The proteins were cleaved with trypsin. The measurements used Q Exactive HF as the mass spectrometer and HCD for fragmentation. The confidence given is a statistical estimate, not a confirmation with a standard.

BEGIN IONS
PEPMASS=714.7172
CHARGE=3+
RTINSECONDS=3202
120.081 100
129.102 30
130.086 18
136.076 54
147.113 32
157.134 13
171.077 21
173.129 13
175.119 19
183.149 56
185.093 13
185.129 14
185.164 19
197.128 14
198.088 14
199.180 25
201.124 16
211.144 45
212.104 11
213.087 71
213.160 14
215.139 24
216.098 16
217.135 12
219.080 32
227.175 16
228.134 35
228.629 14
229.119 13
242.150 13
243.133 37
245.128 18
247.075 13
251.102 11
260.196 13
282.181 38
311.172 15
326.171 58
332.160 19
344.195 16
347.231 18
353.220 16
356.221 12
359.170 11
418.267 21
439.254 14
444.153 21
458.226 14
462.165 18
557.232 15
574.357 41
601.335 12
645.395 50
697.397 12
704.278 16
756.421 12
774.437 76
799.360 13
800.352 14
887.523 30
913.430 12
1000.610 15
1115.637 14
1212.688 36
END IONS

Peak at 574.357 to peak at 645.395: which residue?
Observed difference: 71.038. Matching residue: alanine (A). Residue mass: 71.037.

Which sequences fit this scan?
DMNTIELIPDLIEAGVASLK, probability 0.99

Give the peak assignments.
129.102: y1-H2O, 130.086: y1-NH3, 147.113: y1, 201.124: y4-NH3++, 219.080: a2, 228.134: internal AGV, 247.075: b2, 260.196: y2, 326.171: internal IPD, 347.231: y3, 356.221: internal IEL, 418.267: y4, 439.254: internal LIPD, 444.153: b4-H2O, 458.226: internal NTIE, 462.165: b4, 574.357: y6, 645.395: y7, 756.421: y8-H2O, 774.437: y8, 799.360: b7-H2O, 800.352: b7-NH3, 887.523: y9, 913.430: b8-NH3, 1000.610: y10, 1115.637: y11, 1212.688: y12

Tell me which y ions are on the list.
y1, y2, y3, y4, y6, y7, y8, y9, y10, y11 and y12.

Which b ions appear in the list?
b2 and b4.